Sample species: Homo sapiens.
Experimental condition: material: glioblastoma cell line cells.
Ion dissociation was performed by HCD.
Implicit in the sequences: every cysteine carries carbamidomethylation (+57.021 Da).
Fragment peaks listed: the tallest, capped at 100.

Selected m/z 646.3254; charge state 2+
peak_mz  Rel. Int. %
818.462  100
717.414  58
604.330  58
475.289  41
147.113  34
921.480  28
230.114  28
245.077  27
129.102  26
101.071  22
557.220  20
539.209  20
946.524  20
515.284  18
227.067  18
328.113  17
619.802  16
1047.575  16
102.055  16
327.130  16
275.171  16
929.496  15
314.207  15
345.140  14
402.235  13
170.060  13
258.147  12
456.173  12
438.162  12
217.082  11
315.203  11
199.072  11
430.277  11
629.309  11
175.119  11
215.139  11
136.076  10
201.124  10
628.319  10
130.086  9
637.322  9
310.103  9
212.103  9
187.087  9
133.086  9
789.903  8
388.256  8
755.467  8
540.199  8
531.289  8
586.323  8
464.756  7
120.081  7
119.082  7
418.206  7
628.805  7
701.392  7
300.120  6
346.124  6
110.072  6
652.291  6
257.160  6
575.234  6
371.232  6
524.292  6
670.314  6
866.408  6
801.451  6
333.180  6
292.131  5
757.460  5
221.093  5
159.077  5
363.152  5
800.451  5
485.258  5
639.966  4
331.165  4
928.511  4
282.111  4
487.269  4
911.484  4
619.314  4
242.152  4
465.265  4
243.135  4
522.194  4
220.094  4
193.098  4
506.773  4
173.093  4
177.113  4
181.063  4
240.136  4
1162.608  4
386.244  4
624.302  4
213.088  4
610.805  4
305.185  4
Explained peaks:
immonium Q	101.071
a1	102.055
y1-H2O	129.102
y1-NH3	130.086
y1	147.113
internal SL	201.124
internal TQ-H2O	212.103
internal TL	215.139
a2	217.082
b2-H2O	227.067
internal TQ	230.114
internal LQ	242.152
internal LQ[Deamidated]	243.135
b2	245.077
y2-H2O	257.160
y2-NH3	258.147
y2	275.171
internal DTQ-H2O	327.130
b3-H2O	328.113
internal DTQ	345.140
b3	346.124
y3-NH3	371.232
y3	388.256
b4-H2O	456.173
y8-H2O++	464.756
y4	475.289
y9-H2O++	515.284
y9++	524.292
b5-H2O	557.220
b5	575.234
y5-H2O	586.323
y5	604.330
p-H2O++	637.322
y6	717.414
y7-H2O	800.451
y7	818.462
y8-H2O	928.511
y8-NH3	929.496
y8	946.524
y9	1047.575
y10	1162.608
Possible peptides:
1. EDTQTLQ[Deamidated]SLQK, 0.99
PTMs: deamidation on Q7; Formula: C53H90N14O23; Theoretical neutral mass: 1290.6303 Da; Matched intensity: 63%; Bonds covered: 10 of 10; Measured neutral mass: 1290.636 Da; Order taken from the database: none